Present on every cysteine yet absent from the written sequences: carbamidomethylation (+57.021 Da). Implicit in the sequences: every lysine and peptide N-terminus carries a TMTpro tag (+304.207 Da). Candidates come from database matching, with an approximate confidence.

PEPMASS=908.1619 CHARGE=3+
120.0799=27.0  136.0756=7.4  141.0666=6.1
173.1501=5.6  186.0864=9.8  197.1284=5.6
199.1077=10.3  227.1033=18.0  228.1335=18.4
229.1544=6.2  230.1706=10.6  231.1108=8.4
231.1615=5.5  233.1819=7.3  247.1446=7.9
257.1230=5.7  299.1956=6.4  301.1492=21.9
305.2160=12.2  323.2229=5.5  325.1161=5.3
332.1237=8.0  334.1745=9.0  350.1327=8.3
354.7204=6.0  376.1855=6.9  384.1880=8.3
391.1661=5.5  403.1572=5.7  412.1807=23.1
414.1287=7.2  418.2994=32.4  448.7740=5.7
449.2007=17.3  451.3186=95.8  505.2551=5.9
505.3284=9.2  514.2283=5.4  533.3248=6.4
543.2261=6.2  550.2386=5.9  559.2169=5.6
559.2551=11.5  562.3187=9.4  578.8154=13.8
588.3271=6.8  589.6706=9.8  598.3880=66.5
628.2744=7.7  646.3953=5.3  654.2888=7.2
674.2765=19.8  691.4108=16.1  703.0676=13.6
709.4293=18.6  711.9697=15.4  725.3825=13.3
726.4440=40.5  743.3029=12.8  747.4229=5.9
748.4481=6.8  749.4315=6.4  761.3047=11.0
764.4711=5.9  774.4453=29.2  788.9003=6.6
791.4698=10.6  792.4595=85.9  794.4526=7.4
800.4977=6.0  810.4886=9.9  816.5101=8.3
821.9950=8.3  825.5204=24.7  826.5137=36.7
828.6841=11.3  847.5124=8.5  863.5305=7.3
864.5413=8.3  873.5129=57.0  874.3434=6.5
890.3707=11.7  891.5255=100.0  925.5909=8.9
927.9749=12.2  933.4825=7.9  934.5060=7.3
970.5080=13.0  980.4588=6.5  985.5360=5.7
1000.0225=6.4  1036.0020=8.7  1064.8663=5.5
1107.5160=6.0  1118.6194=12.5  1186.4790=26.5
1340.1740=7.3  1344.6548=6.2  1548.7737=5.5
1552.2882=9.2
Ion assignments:
y1 +K: 451.3186
y2 +F: 598.3880
y3 +Q: 726.4440
y4 +V: 825.5204
b1 +L: 418.2994
b2 +S: 505.3284
b3 +W: 691.4108
b4 +T: 792.4595
b5 +V: 891.5255
y3-17: 709.4293
b4-18: 774.4453
b5-18: 873.5129
a5: 863.5305
GQ internal: 186.0864
VP internal: 197.1284
PE-28 internal: 199.1077
PE internal: 227.1033
VQ internal: 228.1335
FV internal: 247.1446
FDS-18 internal: 332.1237
SFV internal: 334.1745
FDS internal: 350.1327
PEGQ internal: 412.1807
DSFV internal: 449.2007
PEGQF internal: 559.2551
PEGQFD internal: 674.2765
F immonium: 120.0799
intact tag: 305.2160
Potential peptides:
* LSWTVPEGQFDSFVVQFK: confident, 99%
Modified residues: only the fixed ones; Monoisotopic mass: 2721.4663 Da; Explained intensity: 56%; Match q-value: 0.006; Order not shown by the fragments: P6-V14

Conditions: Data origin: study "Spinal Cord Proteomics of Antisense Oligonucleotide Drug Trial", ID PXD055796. This sample is of Homo sapiens origin. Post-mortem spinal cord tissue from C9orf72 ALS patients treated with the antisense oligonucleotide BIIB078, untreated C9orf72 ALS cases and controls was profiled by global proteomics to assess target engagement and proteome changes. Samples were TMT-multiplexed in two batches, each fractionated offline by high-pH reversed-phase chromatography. The sample: run type: fraction series; material: spinal cord tissue; extract: high-pH reversed-phase peptide fraction; fraction: 24. Protein digestion was performed with trypsin. For these measurements the instrument was Orbitrap Astral and fragmentation was done by HCD.